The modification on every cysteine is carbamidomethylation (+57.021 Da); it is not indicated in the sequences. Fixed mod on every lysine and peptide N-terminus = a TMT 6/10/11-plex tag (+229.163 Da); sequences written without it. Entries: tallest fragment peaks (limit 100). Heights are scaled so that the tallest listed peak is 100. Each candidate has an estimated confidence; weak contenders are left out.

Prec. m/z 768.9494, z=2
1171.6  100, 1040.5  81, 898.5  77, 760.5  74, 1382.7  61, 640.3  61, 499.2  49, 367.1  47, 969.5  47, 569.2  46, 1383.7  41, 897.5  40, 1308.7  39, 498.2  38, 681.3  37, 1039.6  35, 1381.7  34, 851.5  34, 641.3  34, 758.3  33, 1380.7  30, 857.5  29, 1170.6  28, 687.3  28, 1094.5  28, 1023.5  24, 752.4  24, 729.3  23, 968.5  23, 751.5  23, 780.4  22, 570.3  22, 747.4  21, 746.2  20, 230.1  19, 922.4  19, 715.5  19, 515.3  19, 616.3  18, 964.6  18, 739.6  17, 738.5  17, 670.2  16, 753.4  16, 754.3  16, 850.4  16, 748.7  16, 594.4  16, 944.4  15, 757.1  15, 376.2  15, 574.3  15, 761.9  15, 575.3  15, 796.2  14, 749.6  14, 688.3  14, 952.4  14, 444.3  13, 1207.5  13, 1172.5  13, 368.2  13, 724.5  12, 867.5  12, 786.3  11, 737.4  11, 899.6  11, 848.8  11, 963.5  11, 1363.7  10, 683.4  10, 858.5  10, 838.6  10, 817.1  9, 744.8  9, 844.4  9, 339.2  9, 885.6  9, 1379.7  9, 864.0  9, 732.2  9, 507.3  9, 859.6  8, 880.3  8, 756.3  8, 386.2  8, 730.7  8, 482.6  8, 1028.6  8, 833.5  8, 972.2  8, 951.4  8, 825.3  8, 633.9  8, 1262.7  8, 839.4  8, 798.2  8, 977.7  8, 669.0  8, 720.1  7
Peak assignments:
a1	339.2
b1	367.1
b1 M+1	368.2
b2	498.2
y4-H2O	499.2
b3	569.2
b3 M+1	570.3
y5	574.3
b4	640.3
y6	687.3
y6 M+1	688.3
b5	737.4
b6	850.4
y8	897.5
y9-NH3	951.4
b7	963.5
y9	968.5
y10	1039.6
y11	1170.6
First choice: HMAAPLIGQLTR [0.99]
Formula: C65[13C]4H118N19[15N]O17S; Intensity explained: 24%; Backbone bonds with an ion: 7 of 11; Taxon: Homo sapiens; Order not shown by the fragments: G8-R12

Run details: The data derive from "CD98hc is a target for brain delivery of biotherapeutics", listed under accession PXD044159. Sample: Homo sapiens. Protein cleavage by trypsin. Note that the data were acquired on Orbitrap Fusion with CID fragmentation. The fragment scans are low resolution (about ±0.5 m/z).